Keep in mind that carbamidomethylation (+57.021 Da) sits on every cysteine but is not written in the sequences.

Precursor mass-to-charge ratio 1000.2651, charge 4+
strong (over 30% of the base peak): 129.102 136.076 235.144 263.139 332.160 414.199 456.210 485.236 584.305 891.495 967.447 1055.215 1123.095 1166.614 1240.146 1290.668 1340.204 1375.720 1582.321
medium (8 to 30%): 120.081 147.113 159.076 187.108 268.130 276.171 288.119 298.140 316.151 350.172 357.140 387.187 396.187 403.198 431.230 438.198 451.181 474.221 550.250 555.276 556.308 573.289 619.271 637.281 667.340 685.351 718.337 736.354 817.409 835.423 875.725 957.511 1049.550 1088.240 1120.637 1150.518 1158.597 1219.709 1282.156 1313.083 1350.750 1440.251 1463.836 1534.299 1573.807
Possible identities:
  YVSAESVVPSTQAVTFSPSFHNQAIMVTKPVQEYKK (confidence 99%)
Molecular formula: C181H281N45O55S | Calculated mass: 3997.0295 Da | Neutral mass: 3997.031 Da | Stretches of unproven order: Y1-V2, A4-E5, P9-Q12, P18-F20, H21-A24, T28-K29, P30-K35
Annotation: 120.08 (F immonium), 129.10 (y1-18), 136.08 (Y immonium), 147.11 (y1), 159.08 (internal SA), 187.11 (internal VS), 235.14 (a2), 263.14 (b2), 288.12 (internal SAE), 298.14 (internal ESV-18), 316.15 (internal ESV), 332.16 (b3-18), 350.17 (b3), 387.19 (internal VSAE), 403.20 (b4-18), 414.20 (internal PSTQ), 485.24 (internal PSTQA), 550.25 (b5), 584.31 (internal PSTQAV), 619.27 (b6-18), 637.28 (b6), 718.34 (b7-18), 736.35 (b7), 817.41 (b8-18), 835.42 (b8), 891.50 (y7), 957.51 (y16(2+)), 1055.22 (y28(3+)), 1088.24 (y29(3+)), 1120.64 (y9), 1123.10 (y19(2+)), 1166.61 (y20(2+)), 1219.71 (y10), 1240.15 (y21(2+)), 1282.16 (y22-17(2+)), 1290.67 (y22(2+)), 1340.20 (y23(2+)), 1350.75 (y11), 1375.72 (y24(2+)), 1463.84 (y12), 1573.81 (y28-17(2+)), 1582.32 (y28(2+))

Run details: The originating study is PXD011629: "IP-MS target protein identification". Recorded for this sample: material: SDS-PAGE gel band of immunoprecipitate; treatment: immunoprecipitation with monoclonal antibody; extract: antibody pull-down, in-gel digest. Digestion of the proteins employed trypsin. Fragmented using HCD.